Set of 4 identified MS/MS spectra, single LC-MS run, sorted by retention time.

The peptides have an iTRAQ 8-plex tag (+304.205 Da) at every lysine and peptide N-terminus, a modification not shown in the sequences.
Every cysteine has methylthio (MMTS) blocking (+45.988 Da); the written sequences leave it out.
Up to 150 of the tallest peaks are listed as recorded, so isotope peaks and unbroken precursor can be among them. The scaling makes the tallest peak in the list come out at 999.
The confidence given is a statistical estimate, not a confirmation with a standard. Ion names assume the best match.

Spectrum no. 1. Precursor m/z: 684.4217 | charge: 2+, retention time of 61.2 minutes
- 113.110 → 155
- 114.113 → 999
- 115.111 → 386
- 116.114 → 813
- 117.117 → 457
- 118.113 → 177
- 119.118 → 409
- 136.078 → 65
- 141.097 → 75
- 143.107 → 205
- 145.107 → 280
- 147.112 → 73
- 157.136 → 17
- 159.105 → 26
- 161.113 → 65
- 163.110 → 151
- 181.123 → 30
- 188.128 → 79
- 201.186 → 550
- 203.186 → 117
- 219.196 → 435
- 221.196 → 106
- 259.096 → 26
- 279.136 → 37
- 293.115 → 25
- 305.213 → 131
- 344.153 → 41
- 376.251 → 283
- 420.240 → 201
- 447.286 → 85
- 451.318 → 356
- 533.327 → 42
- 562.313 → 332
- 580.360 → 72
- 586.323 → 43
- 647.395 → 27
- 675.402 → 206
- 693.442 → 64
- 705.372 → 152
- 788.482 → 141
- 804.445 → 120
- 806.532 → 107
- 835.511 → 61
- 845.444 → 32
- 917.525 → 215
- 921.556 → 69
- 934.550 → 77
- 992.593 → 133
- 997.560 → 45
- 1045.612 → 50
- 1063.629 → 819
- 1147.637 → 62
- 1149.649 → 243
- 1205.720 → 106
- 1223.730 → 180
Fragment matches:
y(1)	451.318
y(2)	580.360
y(3)	693.442
y(4)	806.532
y(5)	921.556
y(6)	992.593
b(1)	376.251
b(2)	447.286
b(3)	562.313
b(4)	675.402
b(5)	788.482
b(6)	917.525
tag ion	305.213
reporter ion	113.110
reporter ion	114.113
reporter ion	115.111
reporter ion	116.114
reporter ion	117.117
reporter ion	118.113
reporter ion	119.118
Shortlist:
1. AADLLEK - high

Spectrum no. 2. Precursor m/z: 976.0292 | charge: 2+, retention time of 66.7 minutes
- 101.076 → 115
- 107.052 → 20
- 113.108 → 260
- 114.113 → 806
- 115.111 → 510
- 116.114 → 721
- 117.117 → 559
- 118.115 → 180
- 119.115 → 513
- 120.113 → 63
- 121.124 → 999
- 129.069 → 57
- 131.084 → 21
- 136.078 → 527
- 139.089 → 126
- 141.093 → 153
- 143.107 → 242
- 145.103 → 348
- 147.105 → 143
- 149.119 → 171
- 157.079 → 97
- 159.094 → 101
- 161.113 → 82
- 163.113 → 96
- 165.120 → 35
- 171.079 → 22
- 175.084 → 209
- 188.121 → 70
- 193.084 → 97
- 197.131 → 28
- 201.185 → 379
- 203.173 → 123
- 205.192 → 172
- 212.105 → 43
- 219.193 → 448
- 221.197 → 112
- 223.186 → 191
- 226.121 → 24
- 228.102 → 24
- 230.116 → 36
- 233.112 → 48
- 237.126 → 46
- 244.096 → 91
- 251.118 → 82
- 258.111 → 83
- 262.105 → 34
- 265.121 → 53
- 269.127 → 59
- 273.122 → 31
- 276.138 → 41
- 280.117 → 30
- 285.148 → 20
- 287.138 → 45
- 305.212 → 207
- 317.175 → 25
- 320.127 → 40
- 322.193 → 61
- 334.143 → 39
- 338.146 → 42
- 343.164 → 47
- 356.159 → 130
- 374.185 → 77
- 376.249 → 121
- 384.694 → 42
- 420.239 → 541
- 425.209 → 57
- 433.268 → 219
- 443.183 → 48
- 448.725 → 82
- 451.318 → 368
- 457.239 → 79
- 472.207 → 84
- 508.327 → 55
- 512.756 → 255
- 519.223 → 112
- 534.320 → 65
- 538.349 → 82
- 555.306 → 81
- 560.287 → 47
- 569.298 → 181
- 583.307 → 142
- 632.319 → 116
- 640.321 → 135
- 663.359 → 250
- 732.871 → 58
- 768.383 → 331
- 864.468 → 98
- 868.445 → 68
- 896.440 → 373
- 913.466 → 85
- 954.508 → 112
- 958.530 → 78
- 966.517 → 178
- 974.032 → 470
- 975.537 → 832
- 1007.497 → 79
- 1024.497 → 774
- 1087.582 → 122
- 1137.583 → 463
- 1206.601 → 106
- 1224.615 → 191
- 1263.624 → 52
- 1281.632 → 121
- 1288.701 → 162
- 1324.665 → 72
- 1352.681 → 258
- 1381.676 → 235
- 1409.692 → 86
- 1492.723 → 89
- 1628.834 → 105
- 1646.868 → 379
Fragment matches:
y(1)	451.318
y(2)	538.349
y(4)	864.468
y(8)	1288.701
b(1)	433.268
b(2)	534.320
b(3)	663.359
b(7)	1087.582
imm(Y)	136.078
tag ion	305.212
reporter ion	113.108
reporter ion	114.113
reporter ion	115.111
reporter ion	116.114
reporter ion	117.117
reporter ion	118.115
reporter ion	119.115
reporter ion	120.113
Shortlist:
1. QTEPVIDYYSK - high
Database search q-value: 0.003

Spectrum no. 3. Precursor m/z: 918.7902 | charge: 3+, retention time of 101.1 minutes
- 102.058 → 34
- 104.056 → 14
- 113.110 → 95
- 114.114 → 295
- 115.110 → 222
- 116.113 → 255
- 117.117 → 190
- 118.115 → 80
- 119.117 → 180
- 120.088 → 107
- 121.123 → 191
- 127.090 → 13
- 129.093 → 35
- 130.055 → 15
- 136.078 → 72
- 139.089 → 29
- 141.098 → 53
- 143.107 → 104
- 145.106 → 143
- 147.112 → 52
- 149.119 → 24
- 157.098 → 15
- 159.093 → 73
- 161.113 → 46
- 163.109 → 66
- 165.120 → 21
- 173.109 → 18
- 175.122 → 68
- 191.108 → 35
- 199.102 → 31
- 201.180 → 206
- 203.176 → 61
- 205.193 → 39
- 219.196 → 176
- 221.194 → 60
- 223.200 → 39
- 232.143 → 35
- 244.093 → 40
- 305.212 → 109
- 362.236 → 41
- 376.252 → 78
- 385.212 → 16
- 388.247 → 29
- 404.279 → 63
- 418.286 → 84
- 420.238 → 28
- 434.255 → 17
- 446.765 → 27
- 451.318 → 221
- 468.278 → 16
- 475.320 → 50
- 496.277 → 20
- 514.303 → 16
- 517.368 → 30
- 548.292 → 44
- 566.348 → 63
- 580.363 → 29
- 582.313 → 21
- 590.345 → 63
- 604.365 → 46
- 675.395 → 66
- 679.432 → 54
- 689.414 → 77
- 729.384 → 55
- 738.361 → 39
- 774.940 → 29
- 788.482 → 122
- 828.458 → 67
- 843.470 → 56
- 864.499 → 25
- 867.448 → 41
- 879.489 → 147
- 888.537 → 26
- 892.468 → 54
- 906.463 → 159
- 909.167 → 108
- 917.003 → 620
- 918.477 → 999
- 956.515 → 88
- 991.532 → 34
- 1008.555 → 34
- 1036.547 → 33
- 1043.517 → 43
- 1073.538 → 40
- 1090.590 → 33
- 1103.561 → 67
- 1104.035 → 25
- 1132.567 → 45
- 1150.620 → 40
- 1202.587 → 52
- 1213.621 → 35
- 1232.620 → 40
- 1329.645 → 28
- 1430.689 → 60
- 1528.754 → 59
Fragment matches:
y(1)	451.318
y(2)	566.348
y(3)	679.432
y(5)	864.499
y(8)	1150.620
b(1)	362.236
b(3)	582.313
b(4)	729.384
b(5)	828.458
b(6)	956.515
b(7)	1103.561
b(8)	1232.620
b(9)-NH3	1329.645
imm(Y)	136.078
tag ion	305.212
reporter ion	113.110
reporter ion	114.114
reporter ion	115.110
reporter ion	116.113
reporter ion	117.117
reporter ion	118.115
reporter ion	119.117
reporter ion	121.123
Shortlist:
1. GYGFVQFENEESAQNAIDK - high
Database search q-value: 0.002

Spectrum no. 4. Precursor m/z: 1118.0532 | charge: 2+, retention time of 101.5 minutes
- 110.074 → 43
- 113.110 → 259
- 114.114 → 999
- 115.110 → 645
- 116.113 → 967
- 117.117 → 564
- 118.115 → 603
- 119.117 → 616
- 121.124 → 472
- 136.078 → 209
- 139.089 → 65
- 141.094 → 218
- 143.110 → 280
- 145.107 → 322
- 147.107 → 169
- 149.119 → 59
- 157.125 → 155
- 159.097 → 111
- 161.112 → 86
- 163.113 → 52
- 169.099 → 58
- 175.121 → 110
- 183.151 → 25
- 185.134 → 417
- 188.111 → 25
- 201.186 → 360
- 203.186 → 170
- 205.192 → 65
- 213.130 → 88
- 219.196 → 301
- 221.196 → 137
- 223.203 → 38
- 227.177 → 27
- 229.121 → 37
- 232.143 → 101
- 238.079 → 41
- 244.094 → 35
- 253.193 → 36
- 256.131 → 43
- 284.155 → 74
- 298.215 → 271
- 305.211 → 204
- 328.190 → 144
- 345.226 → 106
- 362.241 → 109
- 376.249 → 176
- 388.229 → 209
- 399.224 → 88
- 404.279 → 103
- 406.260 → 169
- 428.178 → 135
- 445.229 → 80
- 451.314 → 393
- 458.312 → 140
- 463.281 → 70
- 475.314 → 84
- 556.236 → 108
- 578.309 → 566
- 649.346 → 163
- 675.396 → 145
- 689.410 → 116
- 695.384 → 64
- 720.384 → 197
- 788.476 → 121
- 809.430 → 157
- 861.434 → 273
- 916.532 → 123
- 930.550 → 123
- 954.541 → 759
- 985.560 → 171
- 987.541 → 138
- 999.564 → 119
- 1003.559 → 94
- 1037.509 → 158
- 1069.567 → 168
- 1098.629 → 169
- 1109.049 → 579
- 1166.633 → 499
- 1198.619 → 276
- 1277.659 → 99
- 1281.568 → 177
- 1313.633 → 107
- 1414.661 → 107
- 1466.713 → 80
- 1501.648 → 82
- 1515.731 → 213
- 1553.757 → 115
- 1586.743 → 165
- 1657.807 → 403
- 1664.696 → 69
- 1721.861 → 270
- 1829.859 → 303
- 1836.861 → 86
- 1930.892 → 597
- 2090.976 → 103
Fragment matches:
y(1)	175.121
y(2)	232.143
y(3)	345.226
y(4)	458.312
y(8)	954.541
y(9)	1069.567
y(10)	1198.619
y(11)	1313.633
y(12)	1414.661
y(13)	1515.731
y(14)	1586.743
y(15)	1657.807
y(17)	1829.859
b(1)	406.260
b(2)	463.281
b(3)	578.309
b(4)	649.346
b(5)	720.384
b(8)	1037.509
b(10)	1281.568
b(12)	1501.648
b(13)	1664.696
prec-H2O^2+	1109.049
internal GDA	244.094
imm(Y)	136.078
tag ion	305.211
reporter ion	113.110
reporter ion	114.114
reporter ion	115.110
reporter ion	116.113
reporter ion	117.117
reporter ion	118.115
reporter ion	119.117
Shortlist:
1. TGDAATTDEDGYYIILGR - very high
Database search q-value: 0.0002

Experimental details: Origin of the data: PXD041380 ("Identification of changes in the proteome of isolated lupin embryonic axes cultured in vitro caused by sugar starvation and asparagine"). The study's record names Lupinus albus and Lupinus mutabilis. Experimental condition: material: embryonic axes; time: 96 h in vitro culture; medium: Heller medium. Peptides were produced with trypsin as the protease. Measurements were performed with Q Exactive as the instrument.